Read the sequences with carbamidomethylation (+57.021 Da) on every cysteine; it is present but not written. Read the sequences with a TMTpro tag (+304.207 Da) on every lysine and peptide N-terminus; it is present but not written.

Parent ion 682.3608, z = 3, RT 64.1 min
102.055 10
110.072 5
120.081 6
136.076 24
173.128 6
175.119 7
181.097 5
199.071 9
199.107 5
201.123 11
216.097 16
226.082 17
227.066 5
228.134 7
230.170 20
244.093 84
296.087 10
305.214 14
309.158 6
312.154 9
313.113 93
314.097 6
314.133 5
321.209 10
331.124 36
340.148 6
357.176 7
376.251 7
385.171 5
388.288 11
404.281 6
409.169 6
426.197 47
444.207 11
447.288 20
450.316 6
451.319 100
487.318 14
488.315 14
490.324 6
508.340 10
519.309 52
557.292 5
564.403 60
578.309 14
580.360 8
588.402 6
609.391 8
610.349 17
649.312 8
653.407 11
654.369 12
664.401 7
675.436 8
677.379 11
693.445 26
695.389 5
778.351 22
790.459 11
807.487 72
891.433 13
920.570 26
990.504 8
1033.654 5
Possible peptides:
1. DNDEIVLM[+15.9949]DATGK, probability 99%
Molecular formula: C74[13C]14H147N17[15N]4O31S
Monoisotopic mass: 2044.0644 Da
Share of listed intensity explained: 17%
Bonds covered: 7 of 12
Protein: Protein LURP-one-related 12 (At3g15810, Q9LVZ8)
Residues: 69-81
Organism: Arabidopsis thaliana
Identified fragments:
102.055 10 imm(E)
110.072 5 ?
120.081 6 ?
136.076 24 ?
173.128 6 ?
175.119 7 ?
181.097 5 ?
199.071 9 ?
199.107 5 ?
201.123 11 ?
216.097 16 ?
226.082 17 ?
227.066 5 ?
228.134 7 ?
230.170 20 ?
244.093 84 ?
296.087 10 ?
305.214 14 tag ion
309.158 6 ?
312.154 9 ?
313.113 93 ?
314.097 6 ?
314.133 5 ?
321.209 10 ?
331.124 36 ?
340.148 6 ?
357.176 7 ?
376.251 7 ?
385.171 5 ?
388.288 11 ?
404.281 6 ?
409.169 6 ?
426.197 47 ?
444.207 11 ?
447.288 20 ?
450.316 6 ?
451.319 100 y1
487.318 14 ?
488.315 14 ?
490.324 6 ?
508.340 10 y2
519.309 52 ?
557.292 5 ?
564.403 60 ?
578.309 14 ?
580.360 8 ?
588.402 6 ?
609.391 8 y3
610.349 17 ?
649.312 8 b3
653.407 11 ?
654.369 12 ?
664.401 7 ?
675.436 8 ?
677.379 11 ?
693.445 26 ?
695.389 5 ?
778.351 22 b4
790.459 11 ?
807.487 72 ?
891.433 13 b5
920.570 26 ?
990.504 8 b6
1033.654 5 ?

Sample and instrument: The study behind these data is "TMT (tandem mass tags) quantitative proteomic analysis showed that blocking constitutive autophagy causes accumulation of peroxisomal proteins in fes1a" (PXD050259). The sample comes from Arabidopsis thaliana. Conditions of this sample: material: seedlings; medium: MS solid medium. The digesting enzyme was trypsin. Instrument: Q Exactive HF (fragmentation by HCD).